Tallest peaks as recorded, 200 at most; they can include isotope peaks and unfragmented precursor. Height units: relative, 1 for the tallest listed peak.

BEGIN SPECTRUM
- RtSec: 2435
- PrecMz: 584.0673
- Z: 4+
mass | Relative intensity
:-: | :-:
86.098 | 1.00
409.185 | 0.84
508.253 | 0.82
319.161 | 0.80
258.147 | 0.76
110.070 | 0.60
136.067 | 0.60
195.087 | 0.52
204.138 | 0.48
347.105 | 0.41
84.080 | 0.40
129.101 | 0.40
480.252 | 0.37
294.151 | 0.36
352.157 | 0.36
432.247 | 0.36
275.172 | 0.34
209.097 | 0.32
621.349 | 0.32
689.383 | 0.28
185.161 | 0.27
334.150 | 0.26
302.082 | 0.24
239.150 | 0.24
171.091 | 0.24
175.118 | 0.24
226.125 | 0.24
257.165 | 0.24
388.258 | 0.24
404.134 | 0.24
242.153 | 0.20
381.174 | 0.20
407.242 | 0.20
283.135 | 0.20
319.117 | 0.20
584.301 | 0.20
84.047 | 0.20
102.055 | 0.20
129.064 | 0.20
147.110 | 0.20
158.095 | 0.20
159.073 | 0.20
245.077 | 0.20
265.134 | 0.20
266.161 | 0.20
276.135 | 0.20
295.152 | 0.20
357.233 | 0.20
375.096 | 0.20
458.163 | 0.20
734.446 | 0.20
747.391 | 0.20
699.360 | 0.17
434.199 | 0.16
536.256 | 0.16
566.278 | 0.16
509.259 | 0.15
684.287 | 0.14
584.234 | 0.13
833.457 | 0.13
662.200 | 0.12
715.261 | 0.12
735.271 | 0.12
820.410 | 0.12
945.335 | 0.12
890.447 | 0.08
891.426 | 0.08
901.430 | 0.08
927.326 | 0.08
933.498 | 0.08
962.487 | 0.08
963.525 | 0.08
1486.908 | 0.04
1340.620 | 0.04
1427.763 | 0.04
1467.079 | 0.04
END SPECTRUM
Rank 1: DVHGVLLLDKPQGASSNDVLQK, good
Formula: C101H169N29O34; Calculated monoisotopic mass: 2332.2387 Da; Error: +0.6 ppm; Share of listed intensity explained: 41%; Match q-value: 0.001; Observed mass: 2332.240 Da; Order taken from the database: D1-H3, L8-A14, S15-V19
Identified fragments: {"84.047": "immonium Q-NH3", "84.080": "immonium K-NH3", "86.098": "immonium L/I", "110.070": "immonium H", "129.101": "y1-H2O", "147.110": "y1", "257.165": "y2-H2O", "258.147": "y2-NH3", "275.172": "y2", "334.150": "b3-H2O", "352.157": "b3", "388.258": "y3", "407.242": "HGVL internal", "409.185": "b4", "480.252": "a5", "508.253": "b5", "509.259": "b5 isotope", "621.349": "b6", "699.360": "y6-NH3", "734.446": "b7", "890.447": "y8"}

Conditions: Cleavage enzyme: trypsin.